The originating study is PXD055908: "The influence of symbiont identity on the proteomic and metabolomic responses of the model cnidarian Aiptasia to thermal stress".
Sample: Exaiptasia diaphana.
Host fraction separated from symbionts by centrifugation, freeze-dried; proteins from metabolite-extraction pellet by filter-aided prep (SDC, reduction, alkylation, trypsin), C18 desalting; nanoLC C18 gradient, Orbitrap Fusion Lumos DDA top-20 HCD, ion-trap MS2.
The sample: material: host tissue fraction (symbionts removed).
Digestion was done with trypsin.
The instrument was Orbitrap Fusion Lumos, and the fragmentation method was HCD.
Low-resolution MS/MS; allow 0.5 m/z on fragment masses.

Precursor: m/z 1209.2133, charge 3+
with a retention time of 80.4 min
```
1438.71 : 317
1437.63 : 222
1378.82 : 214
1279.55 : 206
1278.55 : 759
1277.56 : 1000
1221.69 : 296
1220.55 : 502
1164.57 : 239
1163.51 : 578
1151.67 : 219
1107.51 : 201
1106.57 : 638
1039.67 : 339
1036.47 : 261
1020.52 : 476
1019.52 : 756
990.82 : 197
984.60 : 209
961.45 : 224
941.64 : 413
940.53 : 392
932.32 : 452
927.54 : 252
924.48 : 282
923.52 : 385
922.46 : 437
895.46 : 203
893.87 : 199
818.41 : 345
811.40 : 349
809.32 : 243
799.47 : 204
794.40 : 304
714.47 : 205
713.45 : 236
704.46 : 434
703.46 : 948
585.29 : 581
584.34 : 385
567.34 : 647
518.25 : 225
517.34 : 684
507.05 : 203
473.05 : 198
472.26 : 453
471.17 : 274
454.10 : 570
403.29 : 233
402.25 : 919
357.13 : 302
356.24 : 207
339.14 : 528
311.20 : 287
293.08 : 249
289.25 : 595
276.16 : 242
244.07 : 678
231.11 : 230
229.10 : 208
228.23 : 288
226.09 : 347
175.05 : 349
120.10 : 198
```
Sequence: ENIDLQNIIDKVQTEFQC[Carbamidomethyl]C[Carbamidomethyl]GGGSSNDWDINR [99%]
Modifications: carbamidomethylation on C18 and carbamidomethylation on C19 | Calculated monoisotopic mass: 3624.6209 Da | Mass error: -0.8 ppm | Bond coverage: 19 of 30 | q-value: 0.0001 | Protein: Tetraspanin (A0A913XAW4) | Observed mass: 3624.618 Da
Assigned peaks: 175.05 is y1; 289.25 is y2; 402.25 is y3; 517.34 is y4; 703.46 is y5; 818.41 is y6; 932.32 is y7; 1019.52 is y8; 1106.57 is y9; 1163.51 is y10; 1220.55 is y11; 1277.56 is y12; 1437.63 is y13; 244.07 is b2; 357.13 is b3; 472.26 is b4; 585.29 is b5; 713.45 is b6; 940.53 is b8; 226.09 is b2-H2O; 567.34 is b5-H2O; 809.32 is b7-H2O; 922.46 is b8-H2O; 1036.47 is b9-NH3; 1151.67 is b10-NH3; 1378.82 is b12-NH3; 799.47 is a7 or y14++; 120.10 is immonium F; 403.29 is y3 isotope; 518.25 is y4 isotope; 704.46 is y5 isotope; 1020.52 is y8 isotope; 1107.51 is y9 isotope; 1164.57 is y10 isotope; 1221.69 is y11 isotope; 1278.55 is y12 isotope